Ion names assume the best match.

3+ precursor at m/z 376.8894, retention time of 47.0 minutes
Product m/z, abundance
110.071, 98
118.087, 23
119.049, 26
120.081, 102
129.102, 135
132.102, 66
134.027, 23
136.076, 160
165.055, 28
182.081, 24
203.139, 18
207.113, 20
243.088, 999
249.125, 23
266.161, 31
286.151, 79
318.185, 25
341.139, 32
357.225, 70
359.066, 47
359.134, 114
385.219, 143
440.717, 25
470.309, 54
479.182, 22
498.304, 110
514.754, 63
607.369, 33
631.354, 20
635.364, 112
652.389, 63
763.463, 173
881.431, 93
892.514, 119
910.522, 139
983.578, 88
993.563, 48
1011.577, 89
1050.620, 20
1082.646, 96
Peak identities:
* 110.071 = H immonium
* 118.087 = y1
* 120.081 = F immonium
* 286.151 = b2
* 318.185 = b5++
* 357.225 = a3
* 385.219 = b3
* 470.309 = a4
* 498.304 = b4
* 607.369 = a5
* 631.354 = y5
* 635.364 = b5
* 763.463 = b6
* 892.514 = b7-H2O
* 910.522 = b7
* 983.578 = a8
* 993.563 = b8-H2O
* 1011.577 = b8
Sequence: REVLHKFTV (confidence 0.99)
Molecular formula: C52H85N15O13 | Monoisotopic mass: 1127.6451 Da | Intensity explained: 42% | Bond coverage: 7 of 8 | Protein: Eukaryotic peptide chain release factor subunit 1 (ETF1, P62495) | Position in protein: 166-174 | Measured neutral mass: 1127.646 Da | Order taken from the database: R1-E2

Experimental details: The sample derives from Homo sapiens. Sample details: material: primary tumor tissue (large intestine); clinical group: colorectal adenocarcinoma; extract: HLA class I peptides (W6/32 immunoprecipitation). The experiment did not involve protease digestion of the sample. The spectra were recorded on Orbitrap Ascend.